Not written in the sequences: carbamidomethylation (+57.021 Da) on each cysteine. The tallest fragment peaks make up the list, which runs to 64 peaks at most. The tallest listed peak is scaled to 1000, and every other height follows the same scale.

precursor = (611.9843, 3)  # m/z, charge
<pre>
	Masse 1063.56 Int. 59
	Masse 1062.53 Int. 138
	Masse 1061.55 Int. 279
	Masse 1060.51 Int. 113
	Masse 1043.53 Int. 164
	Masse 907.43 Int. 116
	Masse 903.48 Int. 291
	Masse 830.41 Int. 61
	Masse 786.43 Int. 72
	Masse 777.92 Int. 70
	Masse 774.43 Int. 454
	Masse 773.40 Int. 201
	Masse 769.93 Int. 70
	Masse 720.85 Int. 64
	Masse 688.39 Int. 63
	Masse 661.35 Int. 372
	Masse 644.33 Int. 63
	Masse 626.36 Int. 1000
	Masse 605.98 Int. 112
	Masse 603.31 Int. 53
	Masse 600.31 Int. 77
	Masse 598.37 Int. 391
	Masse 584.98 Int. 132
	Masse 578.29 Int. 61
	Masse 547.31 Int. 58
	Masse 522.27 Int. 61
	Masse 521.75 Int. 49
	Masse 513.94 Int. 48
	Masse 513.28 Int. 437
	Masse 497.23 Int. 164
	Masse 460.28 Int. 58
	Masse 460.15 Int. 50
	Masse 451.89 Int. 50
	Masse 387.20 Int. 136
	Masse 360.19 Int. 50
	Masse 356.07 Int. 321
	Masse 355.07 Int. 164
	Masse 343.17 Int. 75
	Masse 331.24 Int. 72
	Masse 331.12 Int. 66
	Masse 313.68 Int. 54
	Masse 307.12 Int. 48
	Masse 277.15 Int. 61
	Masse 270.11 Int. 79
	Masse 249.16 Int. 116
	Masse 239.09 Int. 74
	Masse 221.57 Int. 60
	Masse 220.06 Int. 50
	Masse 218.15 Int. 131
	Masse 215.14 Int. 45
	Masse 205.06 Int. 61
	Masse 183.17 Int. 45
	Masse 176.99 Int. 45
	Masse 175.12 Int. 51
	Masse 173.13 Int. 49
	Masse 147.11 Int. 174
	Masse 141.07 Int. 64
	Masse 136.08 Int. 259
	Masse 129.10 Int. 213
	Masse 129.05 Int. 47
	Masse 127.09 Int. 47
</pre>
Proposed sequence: RGELGIM(+15.99)GTELNSELAK 99%
Mods: oxidation on M7
Formula: C76H132N22O28S
Theoretical neutral mass: 1832.9302 Da
Mass error: +0.5 ppm
Matched intensity: 64%
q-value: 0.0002
Neutral mass: 1832.931 Da
Labelled peaks: y1-H2O+ 129.10 | y1+ 147.11 | M(+15.99)G internal 205.06 | y2+ 218.15 | b6++ 313.68 | NSE internal 331.12 | y3+ 331.24 | b3+ 343.17 | b7++ 387.20 | y4+ 460.28 | b5+ 513.28 | b10-H2O++ 521.75 | y10-H2O++ 522.27 | y5+ 547.31 | b11-H2O++ 578.29 | a6+ 598.37 | parent-H2O+++ 605.98 | b6+ 626.36 | b12++ 644.33 | y6+ 661.35 | b7+ 773.40 | y7+ 774.43 | b8+ 830.41 | y8+ 903.48 | y10-H2O+ 1043.53 | b10+ 1060.51 | y10+ 1061.55

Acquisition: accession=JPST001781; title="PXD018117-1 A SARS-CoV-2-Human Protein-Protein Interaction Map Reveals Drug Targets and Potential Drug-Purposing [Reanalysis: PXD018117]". Proteins were cut into peptides with trypsin. Mass spectrometer used: Q Exactive Plus.